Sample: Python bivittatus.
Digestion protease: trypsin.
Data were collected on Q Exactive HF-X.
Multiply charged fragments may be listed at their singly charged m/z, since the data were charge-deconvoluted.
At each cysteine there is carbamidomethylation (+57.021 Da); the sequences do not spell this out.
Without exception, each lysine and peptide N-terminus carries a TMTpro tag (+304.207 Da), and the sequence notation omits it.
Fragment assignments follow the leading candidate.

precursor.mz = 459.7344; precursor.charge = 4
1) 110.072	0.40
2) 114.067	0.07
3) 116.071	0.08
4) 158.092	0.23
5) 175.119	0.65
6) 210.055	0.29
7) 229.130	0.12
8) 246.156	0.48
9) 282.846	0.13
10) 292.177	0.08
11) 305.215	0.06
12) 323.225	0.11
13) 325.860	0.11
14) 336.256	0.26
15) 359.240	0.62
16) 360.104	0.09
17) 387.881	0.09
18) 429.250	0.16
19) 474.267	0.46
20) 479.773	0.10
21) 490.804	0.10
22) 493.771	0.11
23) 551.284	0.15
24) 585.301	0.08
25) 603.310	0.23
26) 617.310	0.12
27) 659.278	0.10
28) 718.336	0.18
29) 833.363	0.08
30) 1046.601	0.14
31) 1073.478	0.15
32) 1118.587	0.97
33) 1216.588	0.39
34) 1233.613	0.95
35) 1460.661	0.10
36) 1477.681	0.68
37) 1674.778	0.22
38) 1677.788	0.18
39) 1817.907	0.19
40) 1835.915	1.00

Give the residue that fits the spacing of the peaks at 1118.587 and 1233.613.
The distance between the peaks is 115.026, which fits the residue mass of aspartate (D), 115.027.

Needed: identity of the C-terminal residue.
The residue is arginine (R).

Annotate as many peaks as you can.
158.09 (y1-NH3), 175.12 (y1), 229.13 (y2-NH3), 246.16 (y2), 292.18 (b4 3+), 305.22 (tag ion), 359.24 (y3), 360.10 (EDD internal), 429.25 (b4-NH3 2+), 474.27 (y4), 493.77 (b5-NH3 2+), 551.28 (b6-NH3 2+), 585.30 (y5-H2O), 603.31 (y5), 617.31 (b7 2+), 718.34 (y6), 833.36 (y7), 1118.59 (b6), 1216.59 (b7-NH3), 1233.61 (b7), 1460.66 (b9-NH3), 1477.68 (b9), 1835.92 (prec)

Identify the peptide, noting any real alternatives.
RRQEEDDEDIAR
Match confidence: 99%